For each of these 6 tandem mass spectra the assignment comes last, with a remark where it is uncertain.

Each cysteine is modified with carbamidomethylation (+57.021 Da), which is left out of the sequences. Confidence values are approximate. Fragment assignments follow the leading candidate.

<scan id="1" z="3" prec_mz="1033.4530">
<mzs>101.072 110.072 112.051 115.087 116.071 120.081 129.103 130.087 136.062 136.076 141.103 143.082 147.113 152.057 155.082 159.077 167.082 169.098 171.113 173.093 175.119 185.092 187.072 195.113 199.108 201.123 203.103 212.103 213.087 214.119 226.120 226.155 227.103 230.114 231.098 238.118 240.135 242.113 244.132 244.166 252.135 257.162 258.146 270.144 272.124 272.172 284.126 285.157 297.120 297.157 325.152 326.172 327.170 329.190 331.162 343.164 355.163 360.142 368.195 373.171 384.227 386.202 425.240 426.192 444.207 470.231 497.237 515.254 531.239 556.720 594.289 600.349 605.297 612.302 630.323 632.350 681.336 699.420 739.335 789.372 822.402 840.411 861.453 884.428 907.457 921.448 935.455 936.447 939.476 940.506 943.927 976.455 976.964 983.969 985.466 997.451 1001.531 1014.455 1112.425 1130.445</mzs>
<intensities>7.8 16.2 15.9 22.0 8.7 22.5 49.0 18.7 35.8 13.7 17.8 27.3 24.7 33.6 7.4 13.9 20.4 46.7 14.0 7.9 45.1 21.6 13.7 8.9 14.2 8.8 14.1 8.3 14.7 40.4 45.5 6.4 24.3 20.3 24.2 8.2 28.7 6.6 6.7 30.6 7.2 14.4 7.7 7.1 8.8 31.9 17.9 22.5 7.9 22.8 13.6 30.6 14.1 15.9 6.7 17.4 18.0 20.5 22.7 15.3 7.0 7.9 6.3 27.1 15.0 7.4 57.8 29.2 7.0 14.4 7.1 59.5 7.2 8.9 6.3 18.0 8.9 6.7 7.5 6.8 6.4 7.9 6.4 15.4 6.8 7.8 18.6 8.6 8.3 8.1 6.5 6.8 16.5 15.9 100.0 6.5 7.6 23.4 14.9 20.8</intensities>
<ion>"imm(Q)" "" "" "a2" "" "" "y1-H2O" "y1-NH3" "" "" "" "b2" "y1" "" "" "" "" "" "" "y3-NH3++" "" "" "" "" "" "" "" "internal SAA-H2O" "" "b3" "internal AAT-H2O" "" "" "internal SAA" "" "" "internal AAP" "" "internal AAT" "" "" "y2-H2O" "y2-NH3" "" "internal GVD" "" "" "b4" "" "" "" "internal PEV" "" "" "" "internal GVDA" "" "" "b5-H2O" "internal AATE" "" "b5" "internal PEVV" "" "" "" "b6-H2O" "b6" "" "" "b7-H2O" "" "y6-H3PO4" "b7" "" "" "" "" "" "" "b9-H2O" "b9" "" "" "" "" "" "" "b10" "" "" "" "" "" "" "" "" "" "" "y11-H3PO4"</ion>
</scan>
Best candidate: AAAATEPEVVSTGVDAVSAAAPS(+79.97)SSSSS(+79.97)SSQK at M+2 [very low, 10%] / AAAATEPEVVSTGVDAVSAAAPS(+79.97)SSSS(+79.97)SSSQK at M+2 [very low, 5%] / AAAATEPEVVSTGVDAVSAAAPSS(+79.97)SSSS(+79.97)SSQK at M+2 [very low, 5%] / AAAATEPEVVSTGVDAVSAAAPSSS(+79.97)SSS(+79.97)SSQK at M+2 [very low, 5%] / other [medium, 75%]
Same sequence; the site is what is uncertain.

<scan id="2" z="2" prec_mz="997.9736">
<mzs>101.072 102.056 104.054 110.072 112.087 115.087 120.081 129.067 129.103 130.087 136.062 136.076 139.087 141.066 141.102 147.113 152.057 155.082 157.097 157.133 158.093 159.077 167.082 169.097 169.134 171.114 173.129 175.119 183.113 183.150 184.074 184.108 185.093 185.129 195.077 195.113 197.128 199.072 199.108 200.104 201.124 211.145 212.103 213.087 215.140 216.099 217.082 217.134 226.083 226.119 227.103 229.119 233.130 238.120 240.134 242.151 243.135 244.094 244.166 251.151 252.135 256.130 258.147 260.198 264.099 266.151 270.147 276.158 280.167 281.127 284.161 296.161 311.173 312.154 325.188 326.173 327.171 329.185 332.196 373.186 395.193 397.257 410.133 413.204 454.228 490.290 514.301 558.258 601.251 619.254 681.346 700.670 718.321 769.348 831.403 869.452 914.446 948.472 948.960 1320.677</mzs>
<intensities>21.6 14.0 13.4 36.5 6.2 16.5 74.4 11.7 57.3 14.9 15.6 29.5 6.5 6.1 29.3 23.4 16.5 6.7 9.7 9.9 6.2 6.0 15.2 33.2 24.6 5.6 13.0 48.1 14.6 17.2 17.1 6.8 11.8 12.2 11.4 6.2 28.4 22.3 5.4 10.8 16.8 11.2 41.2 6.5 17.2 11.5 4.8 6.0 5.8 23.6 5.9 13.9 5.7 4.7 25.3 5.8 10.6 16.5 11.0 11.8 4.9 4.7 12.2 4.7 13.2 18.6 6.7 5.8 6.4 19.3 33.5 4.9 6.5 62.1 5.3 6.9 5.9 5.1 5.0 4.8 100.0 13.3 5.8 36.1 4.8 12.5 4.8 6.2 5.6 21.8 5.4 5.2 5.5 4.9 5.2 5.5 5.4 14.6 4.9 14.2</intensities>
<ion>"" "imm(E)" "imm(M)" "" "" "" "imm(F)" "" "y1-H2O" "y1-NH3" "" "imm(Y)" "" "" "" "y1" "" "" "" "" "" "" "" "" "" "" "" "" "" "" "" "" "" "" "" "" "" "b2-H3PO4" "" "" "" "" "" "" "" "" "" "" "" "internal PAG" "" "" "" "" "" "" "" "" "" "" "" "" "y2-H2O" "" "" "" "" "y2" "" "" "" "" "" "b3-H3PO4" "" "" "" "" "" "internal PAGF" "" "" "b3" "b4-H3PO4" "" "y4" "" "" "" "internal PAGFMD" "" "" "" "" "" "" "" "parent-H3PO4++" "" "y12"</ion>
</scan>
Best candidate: T(+79.97)DITYPAGFMDVITIEK at M+1 [low, 60%] / TDIT(+79.97)YPAGFMDVITIEK at M+1 [very low, 10%] / other [very low, 30%]
Same sequence; the site is what is uncertain.

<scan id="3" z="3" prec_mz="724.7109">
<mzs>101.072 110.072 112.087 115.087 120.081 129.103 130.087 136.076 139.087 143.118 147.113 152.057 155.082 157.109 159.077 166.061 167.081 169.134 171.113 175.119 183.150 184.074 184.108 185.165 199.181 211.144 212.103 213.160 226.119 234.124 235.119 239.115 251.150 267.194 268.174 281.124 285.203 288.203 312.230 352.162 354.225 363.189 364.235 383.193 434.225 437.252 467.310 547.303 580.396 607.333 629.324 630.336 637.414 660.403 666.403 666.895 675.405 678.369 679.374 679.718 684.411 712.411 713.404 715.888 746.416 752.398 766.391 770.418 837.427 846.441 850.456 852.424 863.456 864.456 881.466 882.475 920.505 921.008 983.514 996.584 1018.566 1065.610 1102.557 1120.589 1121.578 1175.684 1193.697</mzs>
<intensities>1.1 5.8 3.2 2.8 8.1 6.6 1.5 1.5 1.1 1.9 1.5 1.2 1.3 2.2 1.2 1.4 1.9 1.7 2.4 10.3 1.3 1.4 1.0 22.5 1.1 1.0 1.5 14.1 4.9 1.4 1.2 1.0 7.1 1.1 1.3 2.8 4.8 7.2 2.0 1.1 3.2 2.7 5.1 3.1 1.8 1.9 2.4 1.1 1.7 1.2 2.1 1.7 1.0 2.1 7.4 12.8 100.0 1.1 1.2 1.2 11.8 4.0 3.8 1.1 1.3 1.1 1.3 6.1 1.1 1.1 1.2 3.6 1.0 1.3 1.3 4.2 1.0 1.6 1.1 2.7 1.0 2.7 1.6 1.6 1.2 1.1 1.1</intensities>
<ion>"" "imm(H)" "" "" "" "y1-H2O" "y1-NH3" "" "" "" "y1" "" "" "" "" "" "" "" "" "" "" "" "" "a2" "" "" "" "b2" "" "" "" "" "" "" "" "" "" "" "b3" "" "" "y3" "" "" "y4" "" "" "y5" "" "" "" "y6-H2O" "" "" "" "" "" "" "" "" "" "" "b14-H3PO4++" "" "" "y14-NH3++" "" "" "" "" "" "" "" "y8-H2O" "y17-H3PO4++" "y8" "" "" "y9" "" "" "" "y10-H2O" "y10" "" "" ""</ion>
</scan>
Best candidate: VIVAT(+79.97)SSSLIHTPHTLASEK at M+1 [very low, 25%] / VIVATS(+79.97)SSLIHTPHTLASEK at M+1 [very low, 25%] / VIVATSSS(+79.97)LIHTPHTLASEK at M+1 [very low, 25%] / VIVATSS(+79.97)SLIHTPHTLASEK at M+1 [very low, 20%]
Same sequence; the site is what is uncertain.
Organism: Neurospora crassa

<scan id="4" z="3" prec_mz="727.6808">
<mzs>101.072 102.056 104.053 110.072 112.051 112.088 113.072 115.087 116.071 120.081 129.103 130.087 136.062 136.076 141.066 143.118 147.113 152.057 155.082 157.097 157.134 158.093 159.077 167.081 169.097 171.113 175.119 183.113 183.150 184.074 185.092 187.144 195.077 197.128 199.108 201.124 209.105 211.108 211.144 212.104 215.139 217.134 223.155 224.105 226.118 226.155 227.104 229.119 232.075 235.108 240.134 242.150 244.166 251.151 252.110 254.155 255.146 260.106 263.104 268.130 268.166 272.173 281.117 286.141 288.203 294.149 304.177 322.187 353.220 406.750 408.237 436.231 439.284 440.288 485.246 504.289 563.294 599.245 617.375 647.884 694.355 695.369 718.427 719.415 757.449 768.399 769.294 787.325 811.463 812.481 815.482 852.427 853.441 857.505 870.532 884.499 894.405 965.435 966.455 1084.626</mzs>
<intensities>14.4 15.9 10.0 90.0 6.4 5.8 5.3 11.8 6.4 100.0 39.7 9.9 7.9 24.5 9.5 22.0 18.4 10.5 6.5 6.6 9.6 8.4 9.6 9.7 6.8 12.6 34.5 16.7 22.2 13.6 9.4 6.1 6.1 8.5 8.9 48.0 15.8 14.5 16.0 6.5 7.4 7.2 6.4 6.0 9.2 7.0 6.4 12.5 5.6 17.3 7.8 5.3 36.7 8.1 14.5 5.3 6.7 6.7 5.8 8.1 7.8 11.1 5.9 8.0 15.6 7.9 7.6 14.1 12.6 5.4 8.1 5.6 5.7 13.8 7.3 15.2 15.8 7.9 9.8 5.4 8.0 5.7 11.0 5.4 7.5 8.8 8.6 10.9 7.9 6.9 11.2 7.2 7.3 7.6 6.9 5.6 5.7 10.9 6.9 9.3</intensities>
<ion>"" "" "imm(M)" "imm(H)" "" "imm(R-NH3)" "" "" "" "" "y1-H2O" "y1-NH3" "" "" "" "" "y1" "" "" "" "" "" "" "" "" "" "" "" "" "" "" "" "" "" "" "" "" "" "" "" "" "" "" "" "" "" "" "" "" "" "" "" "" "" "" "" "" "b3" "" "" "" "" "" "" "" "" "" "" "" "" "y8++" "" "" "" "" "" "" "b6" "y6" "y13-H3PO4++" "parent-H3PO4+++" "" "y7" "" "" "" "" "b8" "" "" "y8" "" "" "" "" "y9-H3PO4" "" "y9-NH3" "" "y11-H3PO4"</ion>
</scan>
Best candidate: MAGMHASTPISLS(+79.97)PTSGGIRK at M+2 [medium, 75%] / MAGMHASTPIS(+79.97)LSPTSGGIRK at M+2 [very low, 5%] / other [very low, 20%]
Same sequence; the site is what is uncertain.

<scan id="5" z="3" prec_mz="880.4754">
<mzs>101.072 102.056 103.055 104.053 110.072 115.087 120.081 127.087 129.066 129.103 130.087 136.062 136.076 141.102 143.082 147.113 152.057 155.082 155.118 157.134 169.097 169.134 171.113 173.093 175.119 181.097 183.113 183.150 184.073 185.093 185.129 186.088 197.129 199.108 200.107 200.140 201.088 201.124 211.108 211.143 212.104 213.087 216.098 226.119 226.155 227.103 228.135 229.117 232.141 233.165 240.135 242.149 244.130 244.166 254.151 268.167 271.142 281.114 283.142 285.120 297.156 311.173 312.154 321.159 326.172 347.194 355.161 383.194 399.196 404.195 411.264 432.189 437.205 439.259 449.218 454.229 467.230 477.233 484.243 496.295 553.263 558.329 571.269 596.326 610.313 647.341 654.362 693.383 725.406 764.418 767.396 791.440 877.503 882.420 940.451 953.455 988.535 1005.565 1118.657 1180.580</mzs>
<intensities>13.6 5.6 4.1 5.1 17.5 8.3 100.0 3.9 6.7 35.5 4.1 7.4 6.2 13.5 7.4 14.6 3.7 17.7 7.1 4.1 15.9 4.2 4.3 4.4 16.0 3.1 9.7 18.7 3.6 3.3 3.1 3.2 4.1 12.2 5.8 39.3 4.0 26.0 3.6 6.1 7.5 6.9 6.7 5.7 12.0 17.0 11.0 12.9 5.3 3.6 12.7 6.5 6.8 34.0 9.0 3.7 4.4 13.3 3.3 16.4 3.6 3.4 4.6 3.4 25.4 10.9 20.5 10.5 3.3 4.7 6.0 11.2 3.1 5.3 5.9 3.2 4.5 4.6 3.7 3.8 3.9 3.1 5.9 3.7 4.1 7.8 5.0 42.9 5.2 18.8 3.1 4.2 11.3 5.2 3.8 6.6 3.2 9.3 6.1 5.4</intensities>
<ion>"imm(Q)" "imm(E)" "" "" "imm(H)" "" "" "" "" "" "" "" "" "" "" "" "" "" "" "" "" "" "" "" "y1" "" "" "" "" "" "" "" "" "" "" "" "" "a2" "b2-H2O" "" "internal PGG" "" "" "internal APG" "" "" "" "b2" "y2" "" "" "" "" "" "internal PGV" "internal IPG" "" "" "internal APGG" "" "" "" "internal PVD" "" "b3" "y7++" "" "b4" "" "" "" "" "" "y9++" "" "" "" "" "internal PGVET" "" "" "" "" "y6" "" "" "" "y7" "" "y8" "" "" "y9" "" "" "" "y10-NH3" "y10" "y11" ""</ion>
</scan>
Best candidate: N(+0.98)IPGVETSPVDALNLLQLAPGGHLGR [low, 40%] / NIPGVETSPVDALN(+0.98)LLQLAPGGHLGR [low, 40%] / other [very low, 20%]
Same sequence; the site is what is uncertain.
Organism: Neurospora crassa

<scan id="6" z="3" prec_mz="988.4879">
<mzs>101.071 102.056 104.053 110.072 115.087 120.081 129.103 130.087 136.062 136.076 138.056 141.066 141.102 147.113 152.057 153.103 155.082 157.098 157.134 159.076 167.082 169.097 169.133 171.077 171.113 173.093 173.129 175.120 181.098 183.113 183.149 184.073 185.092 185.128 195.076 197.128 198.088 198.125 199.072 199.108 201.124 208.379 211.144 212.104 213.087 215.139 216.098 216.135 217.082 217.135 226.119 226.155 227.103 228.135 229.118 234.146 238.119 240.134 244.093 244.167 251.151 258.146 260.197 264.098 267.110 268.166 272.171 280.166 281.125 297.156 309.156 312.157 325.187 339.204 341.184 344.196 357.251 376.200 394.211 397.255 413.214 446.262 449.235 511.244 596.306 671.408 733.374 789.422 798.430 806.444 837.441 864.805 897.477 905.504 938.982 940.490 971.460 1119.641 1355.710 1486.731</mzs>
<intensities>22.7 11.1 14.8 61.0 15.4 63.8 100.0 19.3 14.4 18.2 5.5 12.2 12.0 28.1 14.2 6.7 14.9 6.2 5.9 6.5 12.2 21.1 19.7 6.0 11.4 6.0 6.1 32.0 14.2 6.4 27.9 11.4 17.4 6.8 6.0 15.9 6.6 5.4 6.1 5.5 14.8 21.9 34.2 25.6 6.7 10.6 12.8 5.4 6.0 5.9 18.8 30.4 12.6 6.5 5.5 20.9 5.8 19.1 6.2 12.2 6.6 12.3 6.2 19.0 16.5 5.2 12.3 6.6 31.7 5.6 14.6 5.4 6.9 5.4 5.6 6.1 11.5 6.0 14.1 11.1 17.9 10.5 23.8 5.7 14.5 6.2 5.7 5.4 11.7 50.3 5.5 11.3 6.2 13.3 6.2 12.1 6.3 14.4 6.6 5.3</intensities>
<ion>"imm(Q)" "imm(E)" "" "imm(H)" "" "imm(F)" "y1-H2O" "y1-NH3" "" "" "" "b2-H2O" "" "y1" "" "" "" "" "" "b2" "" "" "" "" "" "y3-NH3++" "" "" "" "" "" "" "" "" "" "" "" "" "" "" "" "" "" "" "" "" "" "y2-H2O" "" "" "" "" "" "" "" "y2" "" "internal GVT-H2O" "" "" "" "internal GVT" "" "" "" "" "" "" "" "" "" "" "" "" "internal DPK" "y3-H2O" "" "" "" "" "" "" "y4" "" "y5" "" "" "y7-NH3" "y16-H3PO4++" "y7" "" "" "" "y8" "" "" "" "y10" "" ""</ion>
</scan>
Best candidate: GTDPKDENITVVGGHS(+79.97)GVTIVPLFSQSK at M+1 [medium, 65%] / GTDPKDEN(+0.98)ITVVGGHS(+79.97)GVTIVPLFSQSK [very low, 15%] / GTDPKDENITVVGGHSGVT(+79.97)IVPLFSQSK at M+1 [very low, 5%] / other [very low, 15%]
Organism: Neurospora crassa

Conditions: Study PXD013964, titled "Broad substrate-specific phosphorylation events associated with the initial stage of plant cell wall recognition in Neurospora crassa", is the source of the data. Source organism: Neurospora crassa. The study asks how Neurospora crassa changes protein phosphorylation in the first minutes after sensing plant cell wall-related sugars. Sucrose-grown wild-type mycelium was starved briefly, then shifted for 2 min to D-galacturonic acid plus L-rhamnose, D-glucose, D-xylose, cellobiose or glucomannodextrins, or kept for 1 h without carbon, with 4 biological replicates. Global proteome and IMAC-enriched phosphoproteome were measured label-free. The peptides come from proteins digested with trypsin. The data come from Q Exactive.